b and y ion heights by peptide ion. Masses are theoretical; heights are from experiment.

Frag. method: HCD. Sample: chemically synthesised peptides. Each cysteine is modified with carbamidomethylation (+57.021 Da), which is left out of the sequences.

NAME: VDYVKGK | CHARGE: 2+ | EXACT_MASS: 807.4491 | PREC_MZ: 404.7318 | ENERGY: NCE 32
ProductMz | height | assignment
--- | --- | ---
147.113 | 856 | y1
204.134 | 453 | y2
215.103 | 333 | b2
332.229 | 1000 | y3
355.198 | 177 | y6 2+
431.298 | 422 | y4
594.361 | 777 | y5
709.388 | 957 | y6
//

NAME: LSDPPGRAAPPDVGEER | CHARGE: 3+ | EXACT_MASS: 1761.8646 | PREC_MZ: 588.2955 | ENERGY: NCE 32
ProductMz | height | assignment
--- | --- | ---
175.119 | 32 | y1
201.123 | 73 | b2
304.162 | 41 | y2
316.150 | 36 | b3
401.190 | 17 | y7 2+
413.203 | 5 | b4
433.230 | 21 | b9 2+
449.717 | 137 | y8 2+
481.756 | 17 | b10 2+
490.226 | 39 | y4
510.256 | 4 | b5
589.294 | 174 | y5
627.315 | 25 | y12 2+
675.842 | 250 | y13 2+
704.321 | 32 | y6
724.368 | 1000 | y14 2+
781.882 | 66 | y15 2+
801.374 | 99 | y7
825.398 | 96 | y16 2+
865.453 | 62 | b9
898.427 | 55 | y8
1040.501 | 5 | y10
//

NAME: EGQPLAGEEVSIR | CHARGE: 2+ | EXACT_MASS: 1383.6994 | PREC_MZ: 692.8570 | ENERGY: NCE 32
ProductMz | height | assignment
--- | --- | ---
175.119 | 80 | y1
187.071 | 26 | b2
288.203 | 26 | y2
315.130 | 221 | b3
375.235 | 109 | y3
395.209 | 2 | y7 2+
412.183 | 22 | b4
430.727 | 3 | y8 2+
474.303 | 112 | y4
487.269 | 13 | y9 2+
525.267 | 34 | b5
535.796 | 620 | y10 2+
596.304 | 40 | b6
599.825 | 1 | y11 2+
603.346 | 143 | y5
653.325 | 5 | b7
732.389 | 77 | y6
782.368 | 4 | b8
789.410 | 683 | y7
860.447 | 773 | y8
911.411 | 2 | b9
973.531 | 174 | y9
1070.584 | 1000 | y10
1198.643 | 2 | y11
1255.664 | 1 | y12
//

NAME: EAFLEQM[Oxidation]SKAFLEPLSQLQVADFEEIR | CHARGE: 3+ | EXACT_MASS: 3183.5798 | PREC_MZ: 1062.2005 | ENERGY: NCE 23
ProductMz | height | assignment
--- | --- | ---
175.119 | 160 | y1
201.087 | 58 | b2
288.203 | 137 | y2
348.155 | 155 | b3
417.246 | 172 | y3
461.239 | 90 | b4
540.755 | 24 | b9 2+
546.288 | 134 | y4
553.777 | 32 | y9 2+
576.274 | 85 | b10 2+
590.282 | 88 | b5
610.320 | 48 | y10 2+
649.808 | 88 | b11 2+
674.349 | 34 | y11 2+
693.357 | 219 | y5
706.350 | 86 | b12 2+
717.865 | 65 | y12 2+
718.341 | 107 | b6
770.871 | 199 | b13 2+
774.407 | 15 | y13 2+
808.384 | 407 | y6
819.398 | 128 | b14 2+
822.933 | 1000 | y14 2+
865.376 | 73 | b7
875.940 | 71 | b15 2+
879.421 | 896 | y7
887.455 | 112 | y15 2+
919.456 | 78 | b16 2+
978.489 | 609 | y8
983.485 | 91 | b17 2+
1017.531 | 33 | y17 2+
1040.027 | 175 | b18 2+
1080.503 | 108 | b9
1104.056 | 58 | b19 2+
1106.548 | 707 | y9
1151.540 | 102 | b10
1153.590 | 107 | b20 2+
1160.613 | 20 | y20 2+
1189.109 | 28 | b21 2+
1219.632 | 374 | y10
1234.130 | 15 | y21 2+
1298.609 | 156 | b11
1347.690 | 143 | y11
1362.681 | 28 | y23 2+
1411.693 | 162 | b12
1434.722 | 161 | y12
1540.735 | 442 | b13
1547.806 | 19 | y13
1644.859 | 174 | y14
1750.872 | 41 | b15
1773.902 | 29 | y15
//

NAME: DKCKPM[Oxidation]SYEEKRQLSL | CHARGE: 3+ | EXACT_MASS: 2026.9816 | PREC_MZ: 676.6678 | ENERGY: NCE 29
ProductMz | height | assignment
--- | --- | ---
132.102 | 183 | y1
219.134 | 166 | y2
244.129 | 345 | b2
372.740 | 122 | y6 2+
404.160 | 346 | b3
432.191 | 62 | b7 2+
437.261 | 134 | y7 2+
501.783 | 52 | y8 2+
513.723 | 66 | b8 2+
532.255 | 170 | b4
583.314 | 107 | y9 2+
616.378 | 124 | y5
626.830 | 88 | y10 2+
744.473 | 118 | y6
748.874 | 1000 | y12 2+
812.922 | 421 | y13 2+
873.515 | 134 | y7
892.937 | 935 | y14 2+
905.435 | 111 | b14 2+
1002.558 | 135 | y8
//

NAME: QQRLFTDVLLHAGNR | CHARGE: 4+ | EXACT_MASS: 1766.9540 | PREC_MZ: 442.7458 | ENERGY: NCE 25
ProductMz | height | assignment
--- | --- | ---
175.119 | 45 | y1
263.658 | 20 | b4 2+
277.643 | 465 | y5 2+
293.843 | 16 | y8 3+
334.185 | 178 | y6 2+
337.193 | 51 | b5 2+
346.183 | 245 | y3
365.868 | 87 | y10 3+
390.727 | 397 | y7 2+
413.226 | 22 | b3
414.891 | 14 | y11 3+
417.220 | 674 | y4
440.262 | 448 | y8 2+
494.764 | 47 | b8 2+
497.775 | 669 | y9 2+
504.620 | 143 | y13 3+
526.310 | 97 | b4
531.955 | 21 | b14 3+
547.306 | 218 | y14 3+
548.299 | 1000 | y10 2+
551.306 | 47 | b9 2+
554.279 | 579 | y5
621.833 | 137 | y11 2+
667.363 | 245 | y6
673.378 | 46 | b5
780.448 | 103 | y7
879.516 | 19 | y8
889.453 | 17 | b7
//

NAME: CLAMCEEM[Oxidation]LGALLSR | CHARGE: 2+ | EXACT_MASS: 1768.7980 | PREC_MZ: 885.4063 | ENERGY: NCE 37
ProductMz | height | assignment
--- | --- | ---
175.119 | 166 | y1
262.151 | 149 | y2
274.122 | 632 | b2
345.159 | 1000 | b3
375.235 | 140 | y3
476.200 | 34 | b4
488.319 | 147 | y4
559.356 | 77 | y5
616.378 | 327 | y6
729.462 | 186 | y7
876.497 | 58 | y8
1005.540 | 74 | y9
1134.582 | 61 | y10
1294.613 | 85 | y11
1425.653 | 46 | y12
1496.691 | 39 | y13
//

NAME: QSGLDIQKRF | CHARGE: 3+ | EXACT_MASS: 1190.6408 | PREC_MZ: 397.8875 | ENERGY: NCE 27
ProductMz | height | assignment
--- | --- | ---
166.086 | 160 | y1
216.098 | 17 | b2
225.645 | 11 | y3 2+
289.674 | 34 | y4 2+
322.187 | 84 | y2
346.216 | 350 | y5 2+
386.203 | 171 | b4
403.730 | 563 | y6 2+
450.282 | 300 | y3
460.272 | 255 | y7 2+
488.782 | 1000 | y8 2+
501.230 | 14 | b5
513.788 | 42 | b9 2+
532.298 | 396 | y9 2+
578.341 | 410 | y4
614.314 | 7 | b6
691.425 | 107 | y5
806.452 | 193 | y6
919.536 | 8 | y7
//

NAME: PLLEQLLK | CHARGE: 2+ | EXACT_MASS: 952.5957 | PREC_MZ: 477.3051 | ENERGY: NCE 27
ProductMz | height | assignment
--- | --- | ---
147.113 | 128 | y1
211.144 | 399 | b2
260.197 | 65 | y2
324.228 | 62 | b3
372.237 | 5 | y6 2+
373.281 | 31 | y3
428.779 | 10 | y7 2+
453.271 | 40 | b4
501.340 | 63 | y4
581.329 | 65 | b5
630.382 | 195 | y5
694.413 | 119 | b6
743.466 | 1000 | y6
807.497 | 47 | b7
856.550 | 445 | y7
//

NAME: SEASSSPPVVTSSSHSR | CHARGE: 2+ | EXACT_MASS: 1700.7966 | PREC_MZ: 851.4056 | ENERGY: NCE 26
ProductMz | height | assignment
--- | --- | ---
175.119 | 9 | y1
217.082 | 64 | b2
262.151 | 21 | y2
288.119 | 75 | b3
375.151 | 62 | b4
399.210 | 9 | y3
462.183 | 14 | b5
486.242 | 14 | y4
528.775 | 18 | y10 2+
549.215 | 41 | b6
573.274 | 20 | y5
577.302 | 1000 | y11 2+
620.818 | 88 | y12 2+
660.306 | 51 | y6
664.334 | 27 | y13 2+
707.850 | 60 | y14 2+
743.368 | 98 | y15 2+
761.354 | 142 | y7
842.389 | 111 | b9
860.422 | 117 | y8
941.457 | 24 | b10
959.490 | 14 | y9
1056.543 | 174 | y10
1153.596 | 704 | y11
1240.628 | 144 | y12
1327.660 | 76 | y13
1414.692 | 39 | y14
1440.660 | 6 | b15
1485.729 | 14 | y15
//

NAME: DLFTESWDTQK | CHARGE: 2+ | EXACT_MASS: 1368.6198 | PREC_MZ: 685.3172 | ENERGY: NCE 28
ProductMz | height | assignment
--- | --- | ---
147.113 | 70 | y1
229.118 | 686 | b2
275.171 | 53 | y2
376.187 | 147 | b3
376.219 | 113 | y3
477.234 | 106 | b4
491.246 | 173 | y4
497.727 | 30 | y8 2+
571.262 | 194 | y9 2+
606.277 | 27 | b5
677.325 | 214 | y5
693.309 | 19 | b6
764.357 | 618 | y6
879.388 | 7 | b7
893.400 | 597 | y7
994.448 | 1000 | y8
1095.463 | 7 | b9
1141.516 | 503 | y9
//